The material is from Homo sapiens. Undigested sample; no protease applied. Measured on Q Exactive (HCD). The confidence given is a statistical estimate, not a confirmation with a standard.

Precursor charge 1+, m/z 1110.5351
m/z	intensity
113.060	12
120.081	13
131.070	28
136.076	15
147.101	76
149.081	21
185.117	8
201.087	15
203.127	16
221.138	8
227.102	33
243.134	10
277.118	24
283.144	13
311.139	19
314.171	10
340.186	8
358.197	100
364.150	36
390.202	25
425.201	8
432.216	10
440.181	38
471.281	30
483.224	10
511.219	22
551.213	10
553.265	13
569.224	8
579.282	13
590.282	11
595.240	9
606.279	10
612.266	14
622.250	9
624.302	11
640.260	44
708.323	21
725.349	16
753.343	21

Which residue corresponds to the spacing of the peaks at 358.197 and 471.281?
The distance between the peaks is 113.084, which fits the residue mass of leucine or isoleucine (L/I), 113.084.

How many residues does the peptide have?
It has 9 residues.

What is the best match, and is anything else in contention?
AEYFELPEL
Posterior probability: 99%
Next best: nothing close

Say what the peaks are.
358.197	y3
471.281	y4
201.087	b2
364.150	b3
511.219	b4
640.260	b5
753.343	b6
243.134	y2-H2O
340.186	y3-H2O
622.250	b5-H2O
483.224	a4
612.266	a5
725.349	a6
390.202	internal FEL
440.181	internal EYF
553.265	internal YFEL
569.224	internal EYFE
120.081	Imm-F
136.076	Imm-Y